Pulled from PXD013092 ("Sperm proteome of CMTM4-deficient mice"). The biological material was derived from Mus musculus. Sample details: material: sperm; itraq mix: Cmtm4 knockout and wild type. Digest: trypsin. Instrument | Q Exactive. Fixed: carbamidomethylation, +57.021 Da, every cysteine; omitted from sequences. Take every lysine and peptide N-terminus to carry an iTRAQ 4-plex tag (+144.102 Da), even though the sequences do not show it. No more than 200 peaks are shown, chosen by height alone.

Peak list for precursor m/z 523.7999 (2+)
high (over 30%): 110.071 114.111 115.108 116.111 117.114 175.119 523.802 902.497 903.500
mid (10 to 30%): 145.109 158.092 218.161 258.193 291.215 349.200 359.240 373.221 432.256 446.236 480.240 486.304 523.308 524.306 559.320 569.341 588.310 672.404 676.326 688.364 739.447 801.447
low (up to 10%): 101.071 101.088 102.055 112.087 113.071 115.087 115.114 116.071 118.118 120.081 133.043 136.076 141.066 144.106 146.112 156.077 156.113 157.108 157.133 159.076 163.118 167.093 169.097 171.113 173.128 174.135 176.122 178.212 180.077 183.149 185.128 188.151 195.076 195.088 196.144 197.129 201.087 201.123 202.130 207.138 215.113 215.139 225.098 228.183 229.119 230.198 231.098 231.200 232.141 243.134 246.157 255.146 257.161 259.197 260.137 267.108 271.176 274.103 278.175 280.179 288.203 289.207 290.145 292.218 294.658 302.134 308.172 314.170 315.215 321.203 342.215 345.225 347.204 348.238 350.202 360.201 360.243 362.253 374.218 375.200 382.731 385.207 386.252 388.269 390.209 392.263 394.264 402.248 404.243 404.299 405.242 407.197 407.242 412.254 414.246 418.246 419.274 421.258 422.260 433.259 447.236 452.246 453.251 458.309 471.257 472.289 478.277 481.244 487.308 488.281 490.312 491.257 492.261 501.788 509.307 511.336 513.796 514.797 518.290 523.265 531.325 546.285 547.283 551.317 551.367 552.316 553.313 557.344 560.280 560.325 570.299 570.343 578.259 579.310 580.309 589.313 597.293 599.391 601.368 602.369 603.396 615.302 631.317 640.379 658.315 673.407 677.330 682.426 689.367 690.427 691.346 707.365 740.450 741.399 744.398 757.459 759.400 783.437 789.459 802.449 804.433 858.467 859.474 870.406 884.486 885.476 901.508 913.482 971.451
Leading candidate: TEALEALR - 0.99
Modifications: only the fixed ones | Theoretical neutral mass: 1045.5890 Da | Precursor mass error: -3.5 ppm | Explained intensity: 48% | Bond coverage: 7 of 7 | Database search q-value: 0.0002 | Protein: Golgin subfamily A member 5 (Golga5, Q9QYE6) | Protein positions: 317-324 | Protein's organism: Mus musculus | Order taken from the database: none
Fragment assignments:
175.119	y1
288.203	y2
359.240	y3
488.281	y4
601.368	y5
672.404	y6
801.447	y7
246.157	b1
375.200	b2
446.236	b3
559.320	b4
688.364	b5
759.400	b6
157.108	y1-H2O
158.092	y1-NH3
271.176	y2-NH3
342.215	y3-NH3
471.257	y4-NH3
783.437	y7-H2O
218.161	a1
347.204	a2
418.246	a3
531.325	a4
514.797	parent-H2O(2+)
523.802	parent(2+)
314.170	EAL internal
385.207	ALEA internal
102.055	immonium E
112.087	immonium R-NH3
145.109	whole tag
114.111	reporter ion
115.108	reporter ion
115.114	reporter ion
116.111	reporter ion
117.114	reporter ion
118.118	reporter ion 13C
146.112	whole tag 13C
176.122	y1 13C
360.243	y3 13C
447.236	b3 13C
524.306	parent(2+) 13C
560.325	b4 13C
602.369	y5 13C
673.407	y6 13C
689.367	b5 13C
802.449	y7 13C